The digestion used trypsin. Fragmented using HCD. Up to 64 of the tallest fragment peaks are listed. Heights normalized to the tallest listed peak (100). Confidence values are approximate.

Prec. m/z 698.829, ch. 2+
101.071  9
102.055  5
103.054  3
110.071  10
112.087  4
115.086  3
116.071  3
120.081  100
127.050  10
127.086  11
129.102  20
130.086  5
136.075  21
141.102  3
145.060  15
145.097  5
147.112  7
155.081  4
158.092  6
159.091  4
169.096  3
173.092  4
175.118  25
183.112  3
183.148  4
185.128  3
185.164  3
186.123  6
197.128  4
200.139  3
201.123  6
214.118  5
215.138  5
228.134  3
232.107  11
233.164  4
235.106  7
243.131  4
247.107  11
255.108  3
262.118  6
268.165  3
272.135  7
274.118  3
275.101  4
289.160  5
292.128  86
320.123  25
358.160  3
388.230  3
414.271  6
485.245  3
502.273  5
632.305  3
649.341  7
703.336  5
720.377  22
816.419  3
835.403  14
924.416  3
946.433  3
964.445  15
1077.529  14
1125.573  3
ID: (cam)-DFLEDAFNVNR
Certainty: 55%
Other contenders: D(cam)FLEDAFNVNR 15%
Precursor neutral mass: 1395.643 Da
Explained peaks, assuming the first: 102.055 (imm E), 112.087 (imm R-NH3), 120.081 (imm F), 145.060 (a1), 158.092 (y1-NH3), 175.118 (y1), 186.123 (internal NV-CO), 214.118 (internal NV), 215.138 (internal LE-CO), 243.131 (internal LE), 262.118 (internal FN), 272.135 (y2-NH3), 289.160 (y2), 292.128 (a2), 320.123 (b2), 358.160 (internal LED), 388.230 (y3), 485.245 (y4-NH3), 502.273 (y4), 649.341 (y5), 720.377 (y6), 835.403 (y7), 946.433 (y8-H2O), 964.445 (y8), 1077.529 (y9)